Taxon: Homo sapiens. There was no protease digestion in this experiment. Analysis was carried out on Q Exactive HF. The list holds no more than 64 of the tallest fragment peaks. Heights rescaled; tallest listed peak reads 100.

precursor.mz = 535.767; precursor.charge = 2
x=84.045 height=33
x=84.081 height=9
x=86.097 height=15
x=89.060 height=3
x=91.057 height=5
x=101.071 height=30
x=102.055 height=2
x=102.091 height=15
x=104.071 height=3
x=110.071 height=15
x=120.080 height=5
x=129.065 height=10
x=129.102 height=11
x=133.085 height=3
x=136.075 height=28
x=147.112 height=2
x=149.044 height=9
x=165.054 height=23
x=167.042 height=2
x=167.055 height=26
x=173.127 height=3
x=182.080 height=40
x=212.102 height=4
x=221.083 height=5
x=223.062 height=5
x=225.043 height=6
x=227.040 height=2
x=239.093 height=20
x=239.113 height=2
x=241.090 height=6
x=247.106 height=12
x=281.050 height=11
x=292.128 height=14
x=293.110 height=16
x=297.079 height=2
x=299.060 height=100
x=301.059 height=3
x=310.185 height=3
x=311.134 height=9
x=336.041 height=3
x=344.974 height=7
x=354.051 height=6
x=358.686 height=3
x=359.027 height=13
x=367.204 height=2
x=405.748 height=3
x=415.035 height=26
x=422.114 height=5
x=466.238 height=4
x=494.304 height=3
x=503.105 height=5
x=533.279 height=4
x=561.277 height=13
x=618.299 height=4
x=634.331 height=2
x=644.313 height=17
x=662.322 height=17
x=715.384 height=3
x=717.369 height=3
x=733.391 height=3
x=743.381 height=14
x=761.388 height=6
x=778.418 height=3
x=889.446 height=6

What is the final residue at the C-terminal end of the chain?
Tyrosine, symbol Y.

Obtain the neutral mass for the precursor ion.
First m/z − 1.00728, then × 2: 1069.519 Da.

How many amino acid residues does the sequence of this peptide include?
The peptide is 9 residues long.

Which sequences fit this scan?
(pyro)-QQALHTVQY, 99%

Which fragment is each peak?
84.045 a1, 86.097 imm L/I, 101.071 imm Q, 110.071 imm H, 136.075 imm Y, 182.080 y1, 212.102 a2, 292.128 y2-18, 293.110 y2-17, 311.134 b3, 466.238 int HTVQ, 533.279 a5, 561.277 b5, 634.331 a6, 644.313 b6-18, 662.322 b6, 733.391 a7, 743.381 b7-18, 761.388 b7, 889.446 b8

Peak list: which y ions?
y1.